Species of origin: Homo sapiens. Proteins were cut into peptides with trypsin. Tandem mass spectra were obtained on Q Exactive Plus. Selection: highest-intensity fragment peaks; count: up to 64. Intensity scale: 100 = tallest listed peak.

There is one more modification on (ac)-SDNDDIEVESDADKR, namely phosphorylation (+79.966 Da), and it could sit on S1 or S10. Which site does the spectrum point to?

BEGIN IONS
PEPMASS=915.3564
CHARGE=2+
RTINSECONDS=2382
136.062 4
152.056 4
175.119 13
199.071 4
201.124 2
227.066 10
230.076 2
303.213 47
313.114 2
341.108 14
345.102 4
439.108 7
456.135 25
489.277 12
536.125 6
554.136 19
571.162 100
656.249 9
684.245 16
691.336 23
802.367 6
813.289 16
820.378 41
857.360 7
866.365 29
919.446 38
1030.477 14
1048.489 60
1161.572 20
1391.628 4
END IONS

So it is S1: (ac)-S(ph)DNDDIEVESDADKR. A modification at S1 accounts for y7 at 820.378, y8 at 919.446 and y9 at 1048.489, whereas one at S10 does not.

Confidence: confident, 99%
Annotation: 175.119 y1; 227.066 b2-H3PO4; 230.076 DN internal; 303.213 y2; 341.108 b3-H3PO4; 345.102 DND internal; 456.135 b4-H3PO4; 489.277 y4; 571.162 b5-H3PO4; 684.245 b6-H3PO4; 691.336 y6; 802.367 y7-H2O; 813.289 b7-H3PO4; 820.378 y7; 866.365 prec-H3PO4 2+; 919.446 y8; 1030.477 y9-H2O; 1048.489 y9; 1161.572 y10; 1391.628 y12